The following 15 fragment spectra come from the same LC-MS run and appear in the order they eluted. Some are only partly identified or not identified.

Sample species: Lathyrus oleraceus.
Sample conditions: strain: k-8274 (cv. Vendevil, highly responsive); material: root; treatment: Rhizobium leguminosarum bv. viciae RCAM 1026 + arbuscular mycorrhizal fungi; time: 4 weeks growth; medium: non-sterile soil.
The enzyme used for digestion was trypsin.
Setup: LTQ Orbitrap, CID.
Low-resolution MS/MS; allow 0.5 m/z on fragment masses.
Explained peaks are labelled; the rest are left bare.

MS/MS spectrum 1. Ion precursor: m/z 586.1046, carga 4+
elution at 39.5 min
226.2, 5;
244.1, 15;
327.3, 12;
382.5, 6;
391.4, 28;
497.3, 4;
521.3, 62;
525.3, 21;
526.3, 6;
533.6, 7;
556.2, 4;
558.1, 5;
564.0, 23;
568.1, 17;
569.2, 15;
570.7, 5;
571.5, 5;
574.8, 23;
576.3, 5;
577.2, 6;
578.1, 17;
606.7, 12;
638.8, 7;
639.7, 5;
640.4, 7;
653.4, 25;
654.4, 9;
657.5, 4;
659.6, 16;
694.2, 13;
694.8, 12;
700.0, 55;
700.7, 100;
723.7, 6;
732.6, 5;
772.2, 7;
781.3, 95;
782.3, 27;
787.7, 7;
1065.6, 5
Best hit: unassigned
Neutral mass: 2340.389 Da

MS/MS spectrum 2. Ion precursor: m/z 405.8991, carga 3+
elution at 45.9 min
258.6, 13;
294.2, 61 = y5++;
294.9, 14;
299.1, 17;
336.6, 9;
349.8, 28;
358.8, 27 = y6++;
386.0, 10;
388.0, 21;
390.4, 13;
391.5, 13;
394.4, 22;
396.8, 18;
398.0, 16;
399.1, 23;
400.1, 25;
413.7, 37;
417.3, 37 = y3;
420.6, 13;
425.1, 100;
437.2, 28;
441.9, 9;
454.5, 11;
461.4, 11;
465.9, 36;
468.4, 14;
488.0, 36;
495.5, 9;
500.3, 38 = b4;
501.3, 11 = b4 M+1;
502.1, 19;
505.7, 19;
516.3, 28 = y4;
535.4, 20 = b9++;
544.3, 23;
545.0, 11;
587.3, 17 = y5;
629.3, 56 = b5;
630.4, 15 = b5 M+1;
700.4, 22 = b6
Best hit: RLTEEAVNRK [0.85]; else something else [0.15]
PTMs: none
Molecular formula: C50H90N18O17
Intensity explained: 35%
Bond coverage: 5 of 9
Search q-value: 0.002
Neutral mass: 1214.675 Da

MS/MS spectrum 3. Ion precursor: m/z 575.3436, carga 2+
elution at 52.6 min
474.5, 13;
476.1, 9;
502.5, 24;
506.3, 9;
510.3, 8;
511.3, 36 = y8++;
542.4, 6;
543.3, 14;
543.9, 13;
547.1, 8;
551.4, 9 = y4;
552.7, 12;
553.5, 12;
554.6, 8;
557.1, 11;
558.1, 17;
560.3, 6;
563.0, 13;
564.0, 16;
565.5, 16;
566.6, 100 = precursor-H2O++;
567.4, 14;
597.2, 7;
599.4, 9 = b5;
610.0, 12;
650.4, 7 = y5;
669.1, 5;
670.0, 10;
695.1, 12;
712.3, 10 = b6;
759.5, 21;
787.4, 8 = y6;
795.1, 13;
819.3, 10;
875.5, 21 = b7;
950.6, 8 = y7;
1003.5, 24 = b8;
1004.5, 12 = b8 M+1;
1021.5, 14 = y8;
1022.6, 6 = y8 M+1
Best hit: KAYHVLYKK [0.98]
PTMs: none
Molecular formula: C56H88N14O12
Intensity explained: 45%
Bond coverage: 8 of 8
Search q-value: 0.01
Neutral mass: 1148.673 Da

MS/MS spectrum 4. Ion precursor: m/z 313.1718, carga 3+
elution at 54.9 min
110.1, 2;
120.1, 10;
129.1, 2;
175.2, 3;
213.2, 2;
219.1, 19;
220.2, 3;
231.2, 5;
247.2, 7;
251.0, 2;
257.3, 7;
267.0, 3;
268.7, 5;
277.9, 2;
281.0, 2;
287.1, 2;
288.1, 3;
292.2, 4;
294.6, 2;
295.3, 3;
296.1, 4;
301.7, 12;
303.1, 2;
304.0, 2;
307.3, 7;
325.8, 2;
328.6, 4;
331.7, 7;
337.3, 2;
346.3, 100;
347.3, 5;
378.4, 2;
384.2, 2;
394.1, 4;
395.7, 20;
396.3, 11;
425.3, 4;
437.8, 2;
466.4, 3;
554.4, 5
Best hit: unassigned
Neutral mass: 936.494 Da

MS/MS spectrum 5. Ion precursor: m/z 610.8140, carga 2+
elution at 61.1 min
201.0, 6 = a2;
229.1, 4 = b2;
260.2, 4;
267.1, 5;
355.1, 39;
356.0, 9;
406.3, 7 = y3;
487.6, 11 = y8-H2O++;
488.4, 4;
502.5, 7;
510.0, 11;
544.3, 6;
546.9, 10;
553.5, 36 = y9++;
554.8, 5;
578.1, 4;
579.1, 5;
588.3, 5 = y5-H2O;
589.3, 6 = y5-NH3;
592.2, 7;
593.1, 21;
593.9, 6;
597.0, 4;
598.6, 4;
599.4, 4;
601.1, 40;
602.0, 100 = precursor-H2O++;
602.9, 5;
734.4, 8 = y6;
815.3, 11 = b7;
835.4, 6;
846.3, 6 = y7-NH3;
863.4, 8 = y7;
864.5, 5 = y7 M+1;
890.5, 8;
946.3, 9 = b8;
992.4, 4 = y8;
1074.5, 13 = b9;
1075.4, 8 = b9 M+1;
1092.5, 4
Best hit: DLEEKAEMKK [0.99]
PTMs: none
Molecular formula: C51H89N13O19S
Intensity explained: 53%
Bond coverage: 7 of 9
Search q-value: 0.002
Neutral mass: 1219.613 Da

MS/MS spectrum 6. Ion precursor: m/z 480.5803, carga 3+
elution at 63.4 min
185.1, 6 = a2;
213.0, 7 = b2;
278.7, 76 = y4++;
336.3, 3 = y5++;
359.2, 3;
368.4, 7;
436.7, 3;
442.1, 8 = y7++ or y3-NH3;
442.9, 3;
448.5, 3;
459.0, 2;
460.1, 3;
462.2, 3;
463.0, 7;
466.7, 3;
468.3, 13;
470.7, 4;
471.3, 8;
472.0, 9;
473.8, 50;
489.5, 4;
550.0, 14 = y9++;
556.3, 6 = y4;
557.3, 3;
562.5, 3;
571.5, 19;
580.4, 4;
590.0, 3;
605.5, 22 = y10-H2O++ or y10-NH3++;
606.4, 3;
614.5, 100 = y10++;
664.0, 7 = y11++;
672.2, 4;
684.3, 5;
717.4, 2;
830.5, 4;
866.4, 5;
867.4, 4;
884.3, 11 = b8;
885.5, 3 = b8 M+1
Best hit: IVENTPDDPRQR [0.95]
PTMs: none
Molecular formula: C59H98N20O22
Intensity explained: 59%
Bond coverage: 5 of 11
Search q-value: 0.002
Neutral mass: 1438.719 Da

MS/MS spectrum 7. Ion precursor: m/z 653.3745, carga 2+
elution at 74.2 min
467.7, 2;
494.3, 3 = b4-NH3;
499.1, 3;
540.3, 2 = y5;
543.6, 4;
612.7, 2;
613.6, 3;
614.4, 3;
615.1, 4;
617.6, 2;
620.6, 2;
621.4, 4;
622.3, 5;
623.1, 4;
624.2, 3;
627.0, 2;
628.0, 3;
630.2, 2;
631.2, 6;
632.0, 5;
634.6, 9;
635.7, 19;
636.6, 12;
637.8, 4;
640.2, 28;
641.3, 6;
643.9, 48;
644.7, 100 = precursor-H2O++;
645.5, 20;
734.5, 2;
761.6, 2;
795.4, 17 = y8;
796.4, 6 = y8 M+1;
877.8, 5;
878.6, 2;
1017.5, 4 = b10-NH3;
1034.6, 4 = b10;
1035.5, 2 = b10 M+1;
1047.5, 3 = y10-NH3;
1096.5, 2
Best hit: QIIRPGTGPNPR [0.90]
PTMs: none
Molecular formula: C56H96N20O16
Intensity explained: 39%
Bond coverage: 3 of 11
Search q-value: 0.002
Neutral mass: 1304.734 Da

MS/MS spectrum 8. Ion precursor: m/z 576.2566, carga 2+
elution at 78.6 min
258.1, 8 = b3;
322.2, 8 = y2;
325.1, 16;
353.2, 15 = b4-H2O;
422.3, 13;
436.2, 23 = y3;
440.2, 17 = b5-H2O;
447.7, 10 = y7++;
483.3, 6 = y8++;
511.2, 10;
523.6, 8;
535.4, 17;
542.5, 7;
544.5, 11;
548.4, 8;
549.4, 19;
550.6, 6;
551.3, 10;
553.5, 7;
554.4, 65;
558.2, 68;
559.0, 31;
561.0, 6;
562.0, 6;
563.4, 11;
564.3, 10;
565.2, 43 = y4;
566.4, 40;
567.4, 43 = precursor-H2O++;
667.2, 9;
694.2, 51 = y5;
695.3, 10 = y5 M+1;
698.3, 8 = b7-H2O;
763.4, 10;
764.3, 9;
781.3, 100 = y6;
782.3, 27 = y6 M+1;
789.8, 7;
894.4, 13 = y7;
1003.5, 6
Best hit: EGALSEENM[+15.9949]R [0.99]
PTMs: oxidation on M9
Molecular formula: C44H74N14O20S
Intensity explained: 48%
Bond coverage: 7 of 9
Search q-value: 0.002
Neutral mass: 1150.499 Da

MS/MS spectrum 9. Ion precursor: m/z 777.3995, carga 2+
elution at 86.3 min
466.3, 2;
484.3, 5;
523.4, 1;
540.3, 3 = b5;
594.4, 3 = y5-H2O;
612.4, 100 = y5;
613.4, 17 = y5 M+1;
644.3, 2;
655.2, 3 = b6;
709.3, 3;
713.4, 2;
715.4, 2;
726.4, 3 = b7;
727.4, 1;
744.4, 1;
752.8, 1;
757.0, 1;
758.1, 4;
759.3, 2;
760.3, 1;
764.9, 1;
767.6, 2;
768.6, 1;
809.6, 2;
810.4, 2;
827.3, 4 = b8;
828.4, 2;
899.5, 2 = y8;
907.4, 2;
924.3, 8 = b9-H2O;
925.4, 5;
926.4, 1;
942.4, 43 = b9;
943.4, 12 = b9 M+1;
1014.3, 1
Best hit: NLAQIDATDPPRDK [0.90]
PTMs: none
Molecular formula: C65H108N20O24
Intensity explained: 80%
Bond coverage: 5 of 13
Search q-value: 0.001
Neutral mass: 1552.784 Da

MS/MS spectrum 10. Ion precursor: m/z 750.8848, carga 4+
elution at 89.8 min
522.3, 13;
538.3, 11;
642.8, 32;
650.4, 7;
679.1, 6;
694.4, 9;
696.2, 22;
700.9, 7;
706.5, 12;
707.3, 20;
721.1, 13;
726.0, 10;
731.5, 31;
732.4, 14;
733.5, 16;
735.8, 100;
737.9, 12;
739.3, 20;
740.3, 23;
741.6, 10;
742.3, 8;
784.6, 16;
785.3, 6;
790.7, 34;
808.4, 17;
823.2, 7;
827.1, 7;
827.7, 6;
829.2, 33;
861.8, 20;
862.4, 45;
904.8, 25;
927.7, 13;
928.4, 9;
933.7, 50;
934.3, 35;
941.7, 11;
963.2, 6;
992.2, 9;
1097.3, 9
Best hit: no reliable match
Neutral mass: 2999.510 Da

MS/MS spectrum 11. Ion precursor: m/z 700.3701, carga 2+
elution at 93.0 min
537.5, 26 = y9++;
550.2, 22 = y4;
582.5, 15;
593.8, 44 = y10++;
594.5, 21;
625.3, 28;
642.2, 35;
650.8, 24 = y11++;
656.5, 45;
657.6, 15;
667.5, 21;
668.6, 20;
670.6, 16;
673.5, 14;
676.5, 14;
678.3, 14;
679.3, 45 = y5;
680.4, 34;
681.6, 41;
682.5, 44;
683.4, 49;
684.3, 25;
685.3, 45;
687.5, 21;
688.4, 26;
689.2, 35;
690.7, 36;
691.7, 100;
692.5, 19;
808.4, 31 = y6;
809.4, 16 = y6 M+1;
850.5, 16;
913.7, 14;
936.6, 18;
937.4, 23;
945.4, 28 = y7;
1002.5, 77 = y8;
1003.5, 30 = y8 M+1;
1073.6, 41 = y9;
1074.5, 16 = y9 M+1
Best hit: VNLAGHEEYIVR [0.99]
PTMs: none
Molecular formula: C62H98N18O19
Intensity explained: 33%
Bond coverage: 8 of 11
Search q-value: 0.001
Neutral mass: 1398.726 Da

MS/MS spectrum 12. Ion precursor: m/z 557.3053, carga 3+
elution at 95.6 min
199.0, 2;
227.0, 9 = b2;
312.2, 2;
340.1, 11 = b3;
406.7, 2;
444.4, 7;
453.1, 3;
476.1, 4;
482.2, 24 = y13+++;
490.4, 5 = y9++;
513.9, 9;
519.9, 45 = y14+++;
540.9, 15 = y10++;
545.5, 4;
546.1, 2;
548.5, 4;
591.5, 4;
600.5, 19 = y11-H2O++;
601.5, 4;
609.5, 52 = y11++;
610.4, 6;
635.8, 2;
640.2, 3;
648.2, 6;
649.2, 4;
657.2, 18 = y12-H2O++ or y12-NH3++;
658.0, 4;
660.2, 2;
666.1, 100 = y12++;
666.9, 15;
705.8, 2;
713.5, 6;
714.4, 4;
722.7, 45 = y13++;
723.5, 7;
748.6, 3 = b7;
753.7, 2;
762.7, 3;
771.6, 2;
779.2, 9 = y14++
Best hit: [+42.0106]-ALILHTGQGNKNAYK [0.99]
PTMs: acetylation on the N-terminus
Molecular formula: C74H120N22O22
Intensity explained: 75%
Bond coverage: 7 of 14
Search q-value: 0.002
Neutral mass: 1668.894 Da

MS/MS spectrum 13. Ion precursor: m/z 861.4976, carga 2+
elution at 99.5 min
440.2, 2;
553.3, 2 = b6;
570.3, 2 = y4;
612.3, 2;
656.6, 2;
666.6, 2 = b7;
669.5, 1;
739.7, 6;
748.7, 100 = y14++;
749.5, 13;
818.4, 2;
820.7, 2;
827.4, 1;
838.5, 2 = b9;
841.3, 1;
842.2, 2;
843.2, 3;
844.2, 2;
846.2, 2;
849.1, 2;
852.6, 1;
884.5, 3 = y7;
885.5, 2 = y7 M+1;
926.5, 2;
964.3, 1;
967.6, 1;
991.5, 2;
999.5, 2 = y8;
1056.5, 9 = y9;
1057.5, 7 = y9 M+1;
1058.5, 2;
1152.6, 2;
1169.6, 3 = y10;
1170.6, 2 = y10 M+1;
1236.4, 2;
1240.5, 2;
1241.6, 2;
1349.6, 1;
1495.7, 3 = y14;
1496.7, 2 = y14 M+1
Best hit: LIPSAALGDSKVFYLK [0.99]
PTMs: none
Molecular formula: C82H132N18O22
Intensity explained: 70%
Bond coverage: 6 of 15
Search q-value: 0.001
Neutral mass: 1720.981 Da

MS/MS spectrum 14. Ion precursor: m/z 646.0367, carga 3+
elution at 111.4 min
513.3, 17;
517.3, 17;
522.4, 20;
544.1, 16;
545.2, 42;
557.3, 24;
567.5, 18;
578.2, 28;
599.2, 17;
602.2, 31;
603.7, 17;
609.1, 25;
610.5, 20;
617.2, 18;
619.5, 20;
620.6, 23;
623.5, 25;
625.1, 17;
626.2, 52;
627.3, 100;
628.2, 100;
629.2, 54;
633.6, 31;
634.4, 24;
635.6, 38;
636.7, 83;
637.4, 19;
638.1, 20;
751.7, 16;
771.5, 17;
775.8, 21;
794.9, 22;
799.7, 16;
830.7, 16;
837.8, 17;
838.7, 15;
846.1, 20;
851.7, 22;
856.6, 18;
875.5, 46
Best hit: no reliable match
Neutral mass: 1935.088 Da

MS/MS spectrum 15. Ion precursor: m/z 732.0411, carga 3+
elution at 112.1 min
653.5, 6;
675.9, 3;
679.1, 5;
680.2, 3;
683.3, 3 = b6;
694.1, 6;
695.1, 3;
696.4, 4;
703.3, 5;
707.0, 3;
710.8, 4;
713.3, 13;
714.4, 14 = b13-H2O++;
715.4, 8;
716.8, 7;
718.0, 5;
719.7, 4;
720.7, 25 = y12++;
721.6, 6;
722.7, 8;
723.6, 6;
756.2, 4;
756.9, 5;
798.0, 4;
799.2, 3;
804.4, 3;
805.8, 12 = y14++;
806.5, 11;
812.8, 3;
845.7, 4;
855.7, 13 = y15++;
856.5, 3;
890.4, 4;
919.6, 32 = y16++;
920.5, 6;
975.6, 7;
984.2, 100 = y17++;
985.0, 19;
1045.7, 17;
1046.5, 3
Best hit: NLEQVVAMVLNSFPDQHPR [0.90]
PTMs: none
Molecular formula: C96H152N28O29S
Intensity explained: 50%
Bond coverage: 6 of 18
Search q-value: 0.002
Neutral mass: 2193.101 Da